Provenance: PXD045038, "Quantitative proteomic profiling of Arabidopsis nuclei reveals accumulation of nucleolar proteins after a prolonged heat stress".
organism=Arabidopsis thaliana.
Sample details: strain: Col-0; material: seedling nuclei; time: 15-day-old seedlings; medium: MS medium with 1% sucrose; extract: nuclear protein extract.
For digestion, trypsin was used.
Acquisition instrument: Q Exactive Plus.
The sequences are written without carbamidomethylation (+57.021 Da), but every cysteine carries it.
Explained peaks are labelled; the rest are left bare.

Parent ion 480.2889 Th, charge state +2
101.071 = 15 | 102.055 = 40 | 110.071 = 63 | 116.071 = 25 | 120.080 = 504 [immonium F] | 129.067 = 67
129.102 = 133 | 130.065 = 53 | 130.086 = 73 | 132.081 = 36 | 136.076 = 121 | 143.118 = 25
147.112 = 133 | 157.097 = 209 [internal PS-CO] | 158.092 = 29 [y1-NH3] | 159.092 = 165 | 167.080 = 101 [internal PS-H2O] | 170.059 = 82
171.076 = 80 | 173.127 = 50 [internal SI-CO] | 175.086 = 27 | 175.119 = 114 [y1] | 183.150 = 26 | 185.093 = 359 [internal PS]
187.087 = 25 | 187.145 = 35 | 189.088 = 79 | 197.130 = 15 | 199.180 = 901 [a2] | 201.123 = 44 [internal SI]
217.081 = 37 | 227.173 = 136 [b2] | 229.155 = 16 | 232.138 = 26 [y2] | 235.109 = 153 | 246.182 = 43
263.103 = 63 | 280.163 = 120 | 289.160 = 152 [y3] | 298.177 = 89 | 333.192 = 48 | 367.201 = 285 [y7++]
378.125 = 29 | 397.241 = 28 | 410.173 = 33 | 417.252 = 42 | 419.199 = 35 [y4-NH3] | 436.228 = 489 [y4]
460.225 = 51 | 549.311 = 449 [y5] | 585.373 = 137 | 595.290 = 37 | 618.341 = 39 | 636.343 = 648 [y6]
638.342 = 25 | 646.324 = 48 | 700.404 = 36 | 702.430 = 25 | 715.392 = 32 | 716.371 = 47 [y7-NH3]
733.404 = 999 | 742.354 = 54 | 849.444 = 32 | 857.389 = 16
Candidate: LIPSIFGGR
Match confidence: firm
Modified residues: none | Molecular formula: C45H74N12O11 | Monoisotopic mass: 958.5600 Da | Intensity explained: 56% | Backbone bonds with an ion: 7 of 8 | Observed mass: 958.563 Da | Specificity: one end was not made by the enzyme